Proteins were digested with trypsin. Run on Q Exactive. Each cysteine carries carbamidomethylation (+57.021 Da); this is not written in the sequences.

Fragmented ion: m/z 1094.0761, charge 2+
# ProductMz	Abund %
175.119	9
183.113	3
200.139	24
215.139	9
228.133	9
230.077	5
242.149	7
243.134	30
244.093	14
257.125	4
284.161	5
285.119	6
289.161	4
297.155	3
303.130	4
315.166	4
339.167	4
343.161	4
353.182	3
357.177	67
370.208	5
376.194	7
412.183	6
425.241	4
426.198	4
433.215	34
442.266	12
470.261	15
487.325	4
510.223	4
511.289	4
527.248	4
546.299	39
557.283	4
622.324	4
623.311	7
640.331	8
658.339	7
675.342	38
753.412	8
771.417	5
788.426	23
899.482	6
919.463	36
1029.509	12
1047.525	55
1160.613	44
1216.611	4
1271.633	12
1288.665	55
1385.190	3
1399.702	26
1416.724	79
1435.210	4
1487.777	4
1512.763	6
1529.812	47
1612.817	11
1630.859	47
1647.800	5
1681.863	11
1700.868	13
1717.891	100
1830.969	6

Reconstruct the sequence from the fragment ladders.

For the precursor at m/z 1094.0761 in charge state 2+, the neutral mass is 2186.138 Da.

The y series goes from the C-terminus, and its starting value is water plus a proton (19.018):
y1 175.119: +156.101 = R
y2 289.161: +114.042 = N
y3 376.194: +87.033 = S
y4 433.215: +57.021 = G
y5 546.299: +113.084 = L/I
y6 675.342: +129.043 = E
y7 788.426: +113.084 = L/I
y8 919.463: +131.037 = M
y9 1047.525: +128.062 = Q
y10 1160.613: +113.088 = L/I
y11 1288.665: +128.052 = Q
y12 1416.724: +128.059 = Q
y13 1529.812: +113.088 = L/I
y14 1630.859: +101.047 = T
y15 1717.891: +87.032 = S
y16 1830.969: +113.078 = L/I
From the final y ion to the whole peptide (MH+): 356.18 = a gap that this step does not resolve

We read the b series from the N-terminus, starting from a proton (1.007):
b2 243.134: +242.127 = a mass that would fit E + L/I, or K + N
b3 357.177: +114.043 = N
b4 470.261: +113.084 = L/I
b6 658.339: +188.078 = a mass that would fit G + M, or S + T
b7 771.417: +113.078 = L/I
b8 899.482: +128.065 = Q

That gives {242.127}NLSTLQQLQMLELGSNR; these steps do not settle the rest. Mass does not tell L from I, so L stands for either.

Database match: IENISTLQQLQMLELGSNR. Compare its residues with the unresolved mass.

The gap of 242.127 is IE, calculated 242.127.
Its calculated mass is 2186.137 Da, and the precursor gives 2186.138.

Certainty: 0.99
Fragment annotation: 175.119 -> y1 | 200.139 -> NI-CO internal | 215.139 -> a2 | 228.133 -> NI internal | 242.149 -> LQ internal | 243.134 -> b2 | 244.093 -> EN internal | 257.125 -> QQ internal | 289.161 -> y2 | 297.155 -> NIS-H2O internal | 315.166 -> NIS internal | 339.167 -> b3-H2O | 357.177 -> b3 | 370.208 -> LQQ internal | 376.194 -> y3 | 433.215 -> y4 | 442.266 -> a4 | 470.261 -> b4 | 546.299 -> y5 | 640.331 -> b6-H2O | 658.339 -> b6 | 675.342 -> y6 | 753.412 -> b7-H2O | 771.417 -> b7 | 788.426 -> y7 | 899.482 -> b8 | 919.463 -> y8 | 1029.509 -> y9-H2O | 1047.525 -> y9 | 1160.613 -> y10 | 1271.633 -> y11-NH3 | 1288.665 -> y11 | 1416.724 -> y12 | 1529.812 -> y13 | 1630.859 -> y14 | 1700.868 -> y15-NH3 | 1717.891 -> y15 | 1830.969 -> y16